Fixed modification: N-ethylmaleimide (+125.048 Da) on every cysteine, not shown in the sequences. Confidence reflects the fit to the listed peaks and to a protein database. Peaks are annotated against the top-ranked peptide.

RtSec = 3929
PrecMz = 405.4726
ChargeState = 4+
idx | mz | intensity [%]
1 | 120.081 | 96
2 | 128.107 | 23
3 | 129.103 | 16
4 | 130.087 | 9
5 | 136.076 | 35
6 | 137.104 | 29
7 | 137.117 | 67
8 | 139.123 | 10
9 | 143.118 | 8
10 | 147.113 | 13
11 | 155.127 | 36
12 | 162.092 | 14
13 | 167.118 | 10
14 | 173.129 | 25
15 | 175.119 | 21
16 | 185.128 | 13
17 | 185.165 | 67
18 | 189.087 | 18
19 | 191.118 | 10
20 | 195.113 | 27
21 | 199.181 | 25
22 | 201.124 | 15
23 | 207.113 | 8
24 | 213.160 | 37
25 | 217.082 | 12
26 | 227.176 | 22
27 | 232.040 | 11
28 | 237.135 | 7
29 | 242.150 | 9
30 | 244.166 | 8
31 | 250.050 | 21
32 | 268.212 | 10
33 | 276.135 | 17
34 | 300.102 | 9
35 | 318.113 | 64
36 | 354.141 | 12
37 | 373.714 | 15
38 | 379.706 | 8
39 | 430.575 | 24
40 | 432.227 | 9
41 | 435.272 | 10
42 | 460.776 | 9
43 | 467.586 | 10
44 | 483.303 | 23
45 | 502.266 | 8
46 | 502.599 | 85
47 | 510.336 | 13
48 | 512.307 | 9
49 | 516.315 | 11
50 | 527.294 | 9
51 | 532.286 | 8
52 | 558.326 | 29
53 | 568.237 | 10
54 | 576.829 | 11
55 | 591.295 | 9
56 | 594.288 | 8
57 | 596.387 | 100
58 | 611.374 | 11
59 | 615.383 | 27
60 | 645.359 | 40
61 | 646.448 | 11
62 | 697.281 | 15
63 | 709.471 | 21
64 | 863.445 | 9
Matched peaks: imm(Y) = 136.08 | y1-18 = 137.12 | y1 = 155.13 | a2 = 173.13 | b2 = 201.12 | y2 = 268.21 | int(SEH) = 354.14 | y10^3+ = 430.58 | y7-18^2+ = 460.78 | y12^3+ = 502.60 | y4 = 510.34 | y8^2+ = 527.29 | y9^2+ = 576.83 | y10^2+ = 645.36 | y5 = 646.45
Ranked matches:
* ISEHVDEYK(+8.01)EILK(+8.01) [99%]
Formula: C60[13C]12H115N13[15N]4O24; Calculated monoisotopic mass: 1617.8585 Da; Error: +1.7 ppm; Explained intensity: 29%; Cleavages seen: 9 of 12; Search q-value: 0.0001; Observed mass: 1617.861 Da; Residues the ladder does not order: D6-Y8, E10-I11

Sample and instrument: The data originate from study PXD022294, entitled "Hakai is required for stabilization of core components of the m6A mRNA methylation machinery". The biological source of the sample is Drosophila melanogaster. Sample conditions: strain: S2R+; material: cells; silac mix: Hakai knockdown (heavy) vs lacZ control knockdown (light), forward. Enzymatic digestion was performed using trypsin. Instrument and fragmentation method: Q Exactive Plus, HCD.